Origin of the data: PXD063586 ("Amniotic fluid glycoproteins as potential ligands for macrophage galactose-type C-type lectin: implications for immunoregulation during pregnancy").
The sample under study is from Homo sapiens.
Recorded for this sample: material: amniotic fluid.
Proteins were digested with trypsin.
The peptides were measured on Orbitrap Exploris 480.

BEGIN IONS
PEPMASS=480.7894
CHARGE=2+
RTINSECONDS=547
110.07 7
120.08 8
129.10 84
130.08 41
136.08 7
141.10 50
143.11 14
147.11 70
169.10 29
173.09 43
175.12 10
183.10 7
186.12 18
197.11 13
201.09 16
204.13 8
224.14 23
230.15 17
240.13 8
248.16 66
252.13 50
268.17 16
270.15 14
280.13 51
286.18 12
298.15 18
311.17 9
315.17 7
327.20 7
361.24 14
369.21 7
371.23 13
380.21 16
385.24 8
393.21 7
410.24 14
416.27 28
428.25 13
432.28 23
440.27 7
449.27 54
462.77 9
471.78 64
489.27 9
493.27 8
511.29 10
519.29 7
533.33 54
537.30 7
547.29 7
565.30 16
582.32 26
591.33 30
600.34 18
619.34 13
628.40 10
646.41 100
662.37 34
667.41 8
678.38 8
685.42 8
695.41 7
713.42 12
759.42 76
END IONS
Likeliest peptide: EK(+57.02)LTALTK (0.65); else (+57.02)-EKLTALTK (0.05)
Interpreted peaks for the first candidate: 130.08: y(1)-NH3; 147.11: y(1); 173.09: int TA; 230.15: y(2)-H2O; 248.16: y(2); 268.17: int LTA-H2O; 286.18: int LTA; 315.17: b(2); 361.24: y(3); 410.24: b(3)-H2O; 416.27: y(7)++; 428.25: b(3); 432.28: y(4); 471.78: p-H2O++; 511.29: b(4)-H2O; 533.33: y(5); 582.32: b(5)-H2O; 600.34: b(5); 628.40: y(6)-H2O; 646.41: y(6); 685.42: a(6); 695.41: b(6)-H2O; 713.42: b(6)